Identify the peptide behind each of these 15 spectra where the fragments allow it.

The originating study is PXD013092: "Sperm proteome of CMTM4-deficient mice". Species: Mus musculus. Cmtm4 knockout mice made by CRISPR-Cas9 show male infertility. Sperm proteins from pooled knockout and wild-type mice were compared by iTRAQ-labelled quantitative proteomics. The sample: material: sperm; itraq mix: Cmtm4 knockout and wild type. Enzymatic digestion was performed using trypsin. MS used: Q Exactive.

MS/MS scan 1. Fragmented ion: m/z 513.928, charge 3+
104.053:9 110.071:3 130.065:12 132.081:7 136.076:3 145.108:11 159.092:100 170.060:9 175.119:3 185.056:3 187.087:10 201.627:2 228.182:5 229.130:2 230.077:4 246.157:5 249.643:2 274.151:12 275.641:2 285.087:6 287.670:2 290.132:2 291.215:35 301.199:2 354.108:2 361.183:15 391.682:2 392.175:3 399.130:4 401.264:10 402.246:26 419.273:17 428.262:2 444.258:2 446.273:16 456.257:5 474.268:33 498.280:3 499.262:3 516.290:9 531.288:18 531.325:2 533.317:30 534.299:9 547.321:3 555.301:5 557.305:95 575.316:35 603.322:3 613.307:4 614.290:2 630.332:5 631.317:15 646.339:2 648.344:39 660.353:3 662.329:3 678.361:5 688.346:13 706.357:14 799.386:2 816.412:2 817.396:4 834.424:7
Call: [+144.1021]-ESLTMWN[+0.9840]NQK[+144.1021]
Match confidence: 0.75
Other candidates: [+144.1021]-ESLTMWNN[+0.9840]QK[+144.1021], 0.20
Too few site-determining ions to place the modification firmly.
Observed mass: 1538.762 Da
Peak identities for the first candidate:
* 159.092 = immonium W
* 557.305 = b4-H2O
* 648.344 = y4
* 291.215 = y1
* 575.316 = b4
* 474.268 = b3
* 533.317 = y3
* 402.246 = y2-NH3
* 419.273 = y2
* 446.273 = a3
* 631.317 = y4-NH3
* 361.183 = b2
* 706.357 = b5
* 688.346 = b5-H2O
* 274.151 = b1
* 145.108 = tag ion
* 401.264 = y2-H2O
* 104.053 = immonium M
* 516.290 = y3-NH3
* 834.424 = y5
* 456.257 = b3-H2O
* 246.157 = a1
* 630.332 = y4-H2O
* 678.361 = a5
* 230.077 = int. N[+0.9840]N
* 817.396 = y5-NH3
* 547.321 = a4
* 201.627 = y2-NH3 2+

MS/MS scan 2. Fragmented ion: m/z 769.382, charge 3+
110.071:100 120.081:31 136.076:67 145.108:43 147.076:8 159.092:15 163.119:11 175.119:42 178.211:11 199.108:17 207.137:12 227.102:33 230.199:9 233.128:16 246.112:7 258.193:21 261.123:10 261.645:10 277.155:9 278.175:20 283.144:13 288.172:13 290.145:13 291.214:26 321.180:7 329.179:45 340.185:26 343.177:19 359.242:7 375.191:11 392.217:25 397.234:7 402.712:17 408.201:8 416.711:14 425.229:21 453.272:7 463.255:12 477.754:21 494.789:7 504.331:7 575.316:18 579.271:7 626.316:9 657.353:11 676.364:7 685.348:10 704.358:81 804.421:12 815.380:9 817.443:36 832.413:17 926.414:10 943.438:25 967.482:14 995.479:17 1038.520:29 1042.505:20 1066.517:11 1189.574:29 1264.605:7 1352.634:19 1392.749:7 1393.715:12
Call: [+144.1021]-ITSEELHYFVQ[-17.0265]NHFTSAR
Match confidence: 0.60
Other candidates: [+144.1021]-ITSEELHYFVQN[-17.0265]HFTSAR, 0.15; none of these, 0.25
Too few site-determining ions to place the modification firmly.
Observed mass: 2305.124 Da
Peak identities for the first candidate:
* 110.071 = immonium H
* 704.358 = b5
* 136.076 = immonium Y
* 145.108 = tag ion
* 175.119 = y1
* 817.443 = b6
* 120.081 = immonium F
* 1189.574 = y10
* 943.438 = y8
* 477.754 = b7 2+
* 258.193 = b1
* 1042.505 = y9
* 1352.634 = y11
* 575.316 = b4
* 832.413 = y7
* 416.711 = y7 2+
* 1066.517 = b17 2+
* 926.414 = y8-NH3
* 815.380 = y7-NH3
* 230.199 = a1
* 676.364 = a5
* 359.242 = b2

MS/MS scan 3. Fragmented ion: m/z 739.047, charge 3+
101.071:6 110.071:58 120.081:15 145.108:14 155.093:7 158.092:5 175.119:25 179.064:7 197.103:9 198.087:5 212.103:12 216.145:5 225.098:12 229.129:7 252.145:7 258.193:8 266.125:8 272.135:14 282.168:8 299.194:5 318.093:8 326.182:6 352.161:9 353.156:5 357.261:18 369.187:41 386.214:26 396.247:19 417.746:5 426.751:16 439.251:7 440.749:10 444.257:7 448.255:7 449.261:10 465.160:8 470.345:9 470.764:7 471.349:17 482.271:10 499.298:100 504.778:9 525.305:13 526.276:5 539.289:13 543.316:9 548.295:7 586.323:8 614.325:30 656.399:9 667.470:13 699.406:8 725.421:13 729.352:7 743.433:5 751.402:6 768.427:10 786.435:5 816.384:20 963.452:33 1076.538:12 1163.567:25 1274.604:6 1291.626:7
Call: [+144.1021]-HRFLSHQSIFSDDLPNR with an M+2 precursor
Match confidence: 0.85
Other candidates: [+144.1021]-HRFLSHQ[+0.9840]SIFSDDLPNR with an M+1 precursor, 0.15
Either deamidation, or the instrument picked a heavier isotope.
Taxon: Mus musculus
Observed mass: 2214.119 Da (M+2 peak)
Peak identities for the first candidate:
* 499.298 = y4
* 110.071 = immonium H
* 369.187 = y3-NH3
* 963.452 = y8
* 614.325 = y5
* 386.214 = y3
* 175.119 = y1
* 1163.567 = y10
* 816.384 = y7
* 120.081 = immonium F
* 272.135 = y2-NH3
* 145.108 = tag ion
* 1076.538 = y9
* 212.103 = int. PN
* 225.098 = int. SH
* 768.427 = b5-NH3
* 482.271 = y4-NH3
* 197.103 = int. SH-CO
* 465.160 = int. FSDD
* 266.125 = int. HQ
* 282.168 = b1
* 318.093 = int. SDD
* 729.352 = y6
* 1291.626 = y11
* 1274.604 = y11-NH3
* 101.071 = immonium Q
* 353.156 = int. SHQ
* 158.092 = y1-NH3

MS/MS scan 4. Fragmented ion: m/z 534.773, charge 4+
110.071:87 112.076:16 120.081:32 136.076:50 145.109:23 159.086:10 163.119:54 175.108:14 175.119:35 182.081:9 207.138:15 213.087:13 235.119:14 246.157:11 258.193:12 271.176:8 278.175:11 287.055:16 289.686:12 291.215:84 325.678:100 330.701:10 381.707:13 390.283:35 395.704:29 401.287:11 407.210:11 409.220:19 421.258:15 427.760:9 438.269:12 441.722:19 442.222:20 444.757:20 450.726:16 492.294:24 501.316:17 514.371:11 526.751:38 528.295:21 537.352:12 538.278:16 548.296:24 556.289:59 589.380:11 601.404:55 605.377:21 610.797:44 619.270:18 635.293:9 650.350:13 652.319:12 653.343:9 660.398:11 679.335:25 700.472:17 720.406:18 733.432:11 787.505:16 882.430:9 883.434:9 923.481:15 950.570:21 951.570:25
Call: [+144.1021]-TYFPHFDVS[+27.9949]HGSAQVK[+144.1021]
Match confidence: 0.85
Other candidates: none of these, 0.15
Observed mass: 2135.063 Da
Peak identities:
* 110.071 = immonium H
* 291.215 = y1
* 556.289 = b3
* 136.076 = immonium Y
* 526.751 = b7 2+
* 390.283 = y2
* 120.081 = immonium F
* 395.704 = b5 2+
* 145.109 = tag ion
* 528.295 = a3
* 409.220 = b2
* 501.316 = y3-NH3
* 538.278 = b3-H2O
* 589.380 = y4
* 733.432 = y6
* 246.157 = b1
* 653.343 = b4

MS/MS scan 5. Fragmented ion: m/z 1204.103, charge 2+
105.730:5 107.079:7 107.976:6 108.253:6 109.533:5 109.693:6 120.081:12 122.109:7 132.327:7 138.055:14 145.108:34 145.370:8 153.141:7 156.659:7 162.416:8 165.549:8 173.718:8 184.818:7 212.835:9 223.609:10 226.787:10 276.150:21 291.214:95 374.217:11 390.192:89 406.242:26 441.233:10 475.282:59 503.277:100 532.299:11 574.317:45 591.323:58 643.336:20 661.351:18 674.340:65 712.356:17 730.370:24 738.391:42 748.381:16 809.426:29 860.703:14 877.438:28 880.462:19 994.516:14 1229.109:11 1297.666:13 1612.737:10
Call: [+144.1021]-MNLASSFVN[+0.9840]GFVNAAFGQDK[+144.1021] with an M+1 precursor
Match confidence: 0.85
Other candidates: none of these, 0.15
Taxon: Mus musculus
Observed mass: 2406.191 Da (M+1 peak)
Peak identities:
* 503.277 = b3
* 291.214 = y1
* 390.192 = b2
* 475.282 = a3
* 591.323 = y4
* 574.317 = b4
* 738.391 = y5
* 145.108 = tag ion
* 809.426 = y6
* 877.438 = b7-H2O
* 406.242 = y2
* 730.370 = b6-H2O
* 276.150 = b1
* 643.336 = b5-H2O
* 880.462 = y7
* 661.351 = b5
* 748.381 = b6
* 994.516 = b8
* 1297.666 = y11
* 120.081 = immonium F

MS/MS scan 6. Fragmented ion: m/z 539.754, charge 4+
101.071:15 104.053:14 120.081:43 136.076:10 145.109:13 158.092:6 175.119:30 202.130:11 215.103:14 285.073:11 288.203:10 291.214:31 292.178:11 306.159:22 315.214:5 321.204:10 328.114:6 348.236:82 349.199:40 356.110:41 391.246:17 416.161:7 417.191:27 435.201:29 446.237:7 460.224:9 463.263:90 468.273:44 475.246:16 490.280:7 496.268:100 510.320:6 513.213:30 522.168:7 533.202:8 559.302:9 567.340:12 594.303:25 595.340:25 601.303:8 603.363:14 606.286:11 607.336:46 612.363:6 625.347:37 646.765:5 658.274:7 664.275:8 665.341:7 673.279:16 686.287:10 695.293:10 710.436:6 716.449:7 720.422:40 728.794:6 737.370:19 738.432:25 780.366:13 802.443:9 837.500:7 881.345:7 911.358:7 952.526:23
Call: [+144.1021]-GFFVQPTVFSNVTDEMR with a calcium ion in place of two protons (+37.947 Da) (unlocalised)
Match confidence: 0.40
Other candidates: none of these, 0.60
Observed mass: 2154.987 Da
Peak identities:
* 496.268 = b3
* 468.273 = a3
* 120.081 = immonium F
* 349.199 = b2
* 175.119 = y1
* 435.201 = y3
* 417.191 = y3-H2O
* 595.340 = b4
* 306.159 = y2
* 101.071 = immonium Q
* 104.053 = immonium M
* 145.109 = tag ion
* 567.340 = a4
* 202.130 = b1
* 321.204 = a2
* 802.443 = b6-H2O
* 158.092 = y1-NH3

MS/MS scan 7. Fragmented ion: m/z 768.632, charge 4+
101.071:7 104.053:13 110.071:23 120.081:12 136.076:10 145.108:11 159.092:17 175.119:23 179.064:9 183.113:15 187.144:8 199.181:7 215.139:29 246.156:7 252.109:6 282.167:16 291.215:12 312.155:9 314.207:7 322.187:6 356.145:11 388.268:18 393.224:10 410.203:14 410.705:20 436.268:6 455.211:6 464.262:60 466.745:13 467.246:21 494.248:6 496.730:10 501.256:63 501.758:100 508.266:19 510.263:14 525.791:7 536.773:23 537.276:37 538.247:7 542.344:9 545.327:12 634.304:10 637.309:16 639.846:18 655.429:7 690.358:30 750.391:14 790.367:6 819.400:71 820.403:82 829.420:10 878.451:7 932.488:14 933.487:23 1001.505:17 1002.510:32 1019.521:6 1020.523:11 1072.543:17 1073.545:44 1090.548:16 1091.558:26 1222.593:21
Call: [+144.1021]-HPN[+0.9840]GTQETILLNHTFNETQIEWFR with an M+1 precursor
Match confidence: 0.85
Other candidates: none of these, 0.15
Taxon: Mus musculus
Observed mass: 3070.499 Da (M+1 peak)
Peak identities:
* 110.071 = immonium H
* 175.119 = y1
* 1222.593 = y9
* 508.266 = y3
* 1072.543 = y17-H2O 2+
* 159.092 = immonium W
* 282.167 = b1
* 637.309 = y4
* 750.391 = y5
* 120.081 = immonium F
* 145.108 = tag ion
* 634.304 = b5-H2O
* 496.730 = b8-H2O 2+
* 101.071 = immonium Q
* 878.451 = y6
* 455.211 = b7 2+
* 494.248 = b3
* 322.187 = y2

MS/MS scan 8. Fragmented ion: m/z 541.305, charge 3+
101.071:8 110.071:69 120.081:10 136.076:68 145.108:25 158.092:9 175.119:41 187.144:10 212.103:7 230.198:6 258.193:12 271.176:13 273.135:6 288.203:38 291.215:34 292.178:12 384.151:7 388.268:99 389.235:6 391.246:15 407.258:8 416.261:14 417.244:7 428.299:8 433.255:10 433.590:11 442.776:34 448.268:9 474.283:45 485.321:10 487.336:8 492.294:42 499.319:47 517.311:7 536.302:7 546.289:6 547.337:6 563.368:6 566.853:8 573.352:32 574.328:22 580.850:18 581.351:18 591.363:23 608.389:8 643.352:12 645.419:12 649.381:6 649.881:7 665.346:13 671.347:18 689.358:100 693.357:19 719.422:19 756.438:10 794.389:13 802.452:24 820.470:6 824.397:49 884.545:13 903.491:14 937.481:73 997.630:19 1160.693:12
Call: [+144.1021]-FVTVQTIS[+27.9949]GTGALR
Match confidence: 0.90
Other candidates: -
Taxon: Mus musculus
Observed mass: 1620.893 Da
Peak identities:
* 689.358 = y7
* 474.283 = b3-H2O
* 492.294 = b3
* 175.119 = y1
* 288.203 = y2
* 573.352 = b4-H2O
* 145.108 = tag ion
* 591.363 = b4
* 574.328 = y6
* 719.422 = b5
* 671.347 = y7-H2O
* 391.246 = b2
* 416.261 = y4
* 903.491 = y9
* 271.176 = y2-NH3
* 292.178 = b1
* 120.081 = immonium F
* 158.092 = y1-NH3
* 101.071 = immonium Q
* 517.311 = y5
* 563.368 = a4
* 820.470 = b6

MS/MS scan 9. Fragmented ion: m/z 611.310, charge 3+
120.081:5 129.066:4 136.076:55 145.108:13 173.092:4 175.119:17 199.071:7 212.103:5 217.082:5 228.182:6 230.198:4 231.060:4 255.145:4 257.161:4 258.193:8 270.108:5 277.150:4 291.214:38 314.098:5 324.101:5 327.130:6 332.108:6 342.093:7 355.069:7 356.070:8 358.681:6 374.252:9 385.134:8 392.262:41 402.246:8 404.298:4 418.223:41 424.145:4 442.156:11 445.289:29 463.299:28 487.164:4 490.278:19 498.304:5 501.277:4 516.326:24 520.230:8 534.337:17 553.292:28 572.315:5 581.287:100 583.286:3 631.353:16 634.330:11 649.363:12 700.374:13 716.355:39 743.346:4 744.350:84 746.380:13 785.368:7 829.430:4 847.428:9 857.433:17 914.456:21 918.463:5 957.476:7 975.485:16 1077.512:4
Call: unidentified
Observed mass: 1830.908 Da

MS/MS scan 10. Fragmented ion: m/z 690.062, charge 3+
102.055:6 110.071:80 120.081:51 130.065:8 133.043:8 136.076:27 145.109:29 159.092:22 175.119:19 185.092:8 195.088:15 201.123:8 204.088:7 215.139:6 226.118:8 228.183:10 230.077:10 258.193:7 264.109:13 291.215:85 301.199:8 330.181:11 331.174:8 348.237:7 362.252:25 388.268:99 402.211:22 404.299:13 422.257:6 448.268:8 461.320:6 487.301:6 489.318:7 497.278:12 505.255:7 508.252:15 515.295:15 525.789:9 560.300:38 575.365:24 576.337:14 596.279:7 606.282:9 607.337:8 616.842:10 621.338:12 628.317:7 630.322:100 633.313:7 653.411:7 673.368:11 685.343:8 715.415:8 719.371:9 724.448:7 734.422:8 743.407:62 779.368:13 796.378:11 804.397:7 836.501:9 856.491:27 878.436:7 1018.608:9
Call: [+144.1021]-GEALDLLHGS[-18.0106]LFLSTPK[+144.1021]
Match confidence: 0.90
Other candidates: -
Taxon: Mus musculus
Observed mass: 2067.164 Da
Peak identities:
* 630.322 = b5
* 388.268 = y2
* 291.215 = y1
* 110.071 = immonium H
* 743.407 = b6
* 120.081 = immonium F
* 560.300 = b10 2+
* 145.109 = tag ion
* 856.491 = b7
* 402.211 = b3
* 195.088 = int. HG
* 515.295 = b4
* 264.109 = int. HGS[-18.0106]
* 497.278 = b8 2+
* 330.181 = int. S[-18.0106]LF
* 616.842 = b11 2+
* 1018.608 = y8
* 836.501 = y6
* 525.789 = b9 2+
* 715.415 = a6
* 201.123 = int. LS
* 331.174 = b2
* 489.318 = y3
* 487.301 = a4
* 102.055 = immonium E

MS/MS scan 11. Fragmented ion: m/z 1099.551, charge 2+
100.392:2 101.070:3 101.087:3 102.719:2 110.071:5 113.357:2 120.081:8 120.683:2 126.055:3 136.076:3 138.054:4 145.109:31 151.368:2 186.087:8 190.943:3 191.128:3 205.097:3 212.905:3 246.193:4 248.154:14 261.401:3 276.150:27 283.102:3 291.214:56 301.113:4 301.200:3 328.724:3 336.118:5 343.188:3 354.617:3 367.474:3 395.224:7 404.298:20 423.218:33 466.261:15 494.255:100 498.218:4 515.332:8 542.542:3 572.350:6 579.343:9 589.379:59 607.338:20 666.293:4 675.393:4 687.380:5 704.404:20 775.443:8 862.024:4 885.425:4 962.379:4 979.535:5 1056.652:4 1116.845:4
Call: [+144.1021]-MFAIYDGFEGFAN[+0.9840]GQIK[+144.1021] with an M+1 precursor
Match confidence: 0.90
Other candidates: -
Taxon: Mus musculus
Observed mass: 2197.087 Da (M+1 peak)
Peak identities:
* 494.255 = b3
* 589.379 = y4
* 291.214 = y1
* 423.218 = b2
* 145.109 = tag ion
* 276.150 = b1
* 404.298 = y2
* 704.404 = y5
* 607.338 = b4
* 466.261 = a3
* 248.154 = a1
* 579.343 = a4
* 515.332 = y3-NH3
* 186.087 = int. GQ
* 120.081 = immonium F
* 775.443 = y6
* 395.224 = a2
* 572.350 = y4-NH3
* 687.380 = y5-NH3
* 979.535 = y8
* 336.118 = int. YDG
* 885.425 = b6
* 301.113 = int. N[+0.9840]GQ
* 205.097 = int. GF
* 136.076 = immonium Y
* 101.070 = immonium Q

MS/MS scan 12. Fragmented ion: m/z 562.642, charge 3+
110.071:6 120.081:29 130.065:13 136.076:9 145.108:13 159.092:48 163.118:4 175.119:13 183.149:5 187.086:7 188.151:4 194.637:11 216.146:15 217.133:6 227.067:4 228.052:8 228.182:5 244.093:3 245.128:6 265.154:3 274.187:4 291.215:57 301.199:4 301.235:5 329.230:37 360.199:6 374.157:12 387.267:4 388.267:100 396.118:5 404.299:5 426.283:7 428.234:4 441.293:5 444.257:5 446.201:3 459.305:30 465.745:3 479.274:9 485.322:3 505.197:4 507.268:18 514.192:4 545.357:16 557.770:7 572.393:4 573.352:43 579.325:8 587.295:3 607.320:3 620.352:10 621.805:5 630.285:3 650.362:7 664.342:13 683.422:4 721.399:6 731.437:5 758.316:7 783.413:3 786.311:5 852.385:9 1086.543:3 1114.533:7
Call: [+144.1021]-ALPFWN[-17.0265]EEIAPK[+144.1021]
Match confidence: 0.70
Other candidates: none of these, 0.30
Observed mass: 1684.904 Da
Peak identities:
* 388.267 = y2
* 291.215 = y1
* 159.092 = immonium W
* 573.352 = b4
* 329.230 = b2
* 459.305 = y3
* 120.081 = immonium F
* 545.357 = a4
* 216.146 = b1
* 145.108 = tag ion
* 194.637 = y2 2+
* 1114.533 = b8
* 426.283 = b3
* 245.128 = int. PF
* 217.133 = int. PF-CO
* 786.311 = int. PFWN[-17.0265]EE
* 301.235 = a2
* 441.293 = y3-H2O
* 572.393 = y4
* 683.422 = y5-H2O
* 188.151 = a1
* 227.067 = int. N[-17.0265]E
* 274.187 = y1-NH3
* 1086.543 = a8

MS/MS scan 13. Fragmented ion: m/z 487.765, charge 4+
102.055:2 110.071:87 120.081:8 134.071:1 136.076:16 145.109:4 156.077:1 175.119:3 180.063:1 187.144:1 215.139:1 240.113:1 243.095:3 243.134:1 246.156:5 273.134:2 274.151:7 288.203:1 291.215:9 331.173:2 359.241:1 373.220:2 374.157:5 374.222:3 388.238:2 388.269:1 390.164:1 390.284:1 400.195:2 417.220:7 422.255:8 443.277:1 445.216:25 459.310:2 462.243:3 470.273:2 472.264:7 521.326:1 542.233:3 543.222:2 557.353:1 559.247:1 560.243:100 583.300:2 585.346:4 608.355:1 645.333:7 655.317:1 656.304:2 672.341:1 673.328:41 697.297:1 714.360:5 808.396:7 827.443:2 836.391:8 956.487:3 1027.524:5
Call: TIRPMDIEAIEASVMK[+144.1021]
Match confidence: 0.90
Other candidates: -
Taxon: Mus musculus
Observed mass: 1947.031 Da
Peak identities:
* 291.215 = y1
* 422.255 = y2
* 1027.524 = b9
* 714.360 = b6
* 145.109 = tag ion
* 956.487 = b8
* 827.443 = b7
* 102.055 = immonium E
* 608.355 = y4
* 215.139 = b2
* 521.326 = y3
* 187.144 = a2

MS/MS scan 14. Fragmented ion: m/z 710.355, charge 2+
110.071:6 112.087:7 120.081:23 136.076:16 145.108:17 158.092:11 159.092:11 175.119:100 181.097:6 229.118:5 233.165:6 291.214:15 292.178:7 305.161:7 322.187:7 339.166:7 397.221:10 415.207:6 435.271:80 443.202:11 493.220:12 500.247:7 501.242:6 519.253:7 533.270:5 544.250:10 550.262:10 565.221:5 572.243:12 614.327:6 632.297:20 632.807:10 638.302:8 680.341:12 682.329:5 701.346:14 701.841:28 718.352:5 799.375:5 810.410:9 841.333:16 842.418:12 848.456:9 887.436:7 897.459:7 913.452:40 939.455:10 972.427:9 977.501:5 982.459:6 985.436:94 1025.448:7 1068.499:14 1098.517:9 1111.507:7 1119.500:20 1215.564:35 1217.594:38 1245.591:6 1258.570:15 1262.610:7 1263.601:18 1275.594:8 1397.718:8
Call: unknown
Observed mass: 1418.695 Da

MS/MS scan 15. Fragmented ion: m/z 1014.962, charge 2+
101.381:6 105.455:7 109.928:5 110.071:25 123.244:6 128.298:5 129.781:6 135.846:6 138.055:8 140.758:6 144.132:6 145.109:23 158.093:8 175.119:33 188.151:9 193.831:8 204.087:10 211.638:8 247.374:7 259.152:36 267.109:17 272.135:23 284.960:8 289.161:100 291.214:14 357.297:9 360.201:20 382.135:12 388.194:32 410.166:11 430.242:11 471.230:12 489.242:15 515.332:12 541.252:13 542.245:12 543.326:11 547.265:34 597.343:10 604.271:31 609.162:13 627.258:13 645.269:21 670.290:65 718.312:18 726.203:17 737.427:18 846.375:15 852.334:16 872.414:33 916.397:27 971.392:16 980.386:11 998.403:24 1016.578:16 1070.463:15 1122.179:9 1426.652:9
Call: [+144.1021]-NETN[+0.9840]NQIVWDEHDNR
Match confidence: 0.65
Other candidates: [+144.1021]-NETNN[+0.9840]QIVWDEHDNR, 0.30
Too few site-determining ions to place the modification firmly.
Taxon: Mus musculus
Observed mass: 2027.909 Da
Peak identities for the first candidate:
* 289.161 = y2
* 670.290 = y5
* 259.152 = b1
* 175.119 = y1
* 388.194 = b2
* 604.271 = b4
* 110.071 = immonium H
* 145.109 = tag ion
* 272.135 = y2-NH3
* 360.201 = a2
* 718.312 = b5
* 267.109 = int. EH
* 971.392 = y7
* 846.375 = b6
* 489.242 = b3
* 1070.463 = y8
* 541.252 = y4
* 382.135 = int. DEH
* 471.230 = b3-H2O
* 158.093 = y1-NH3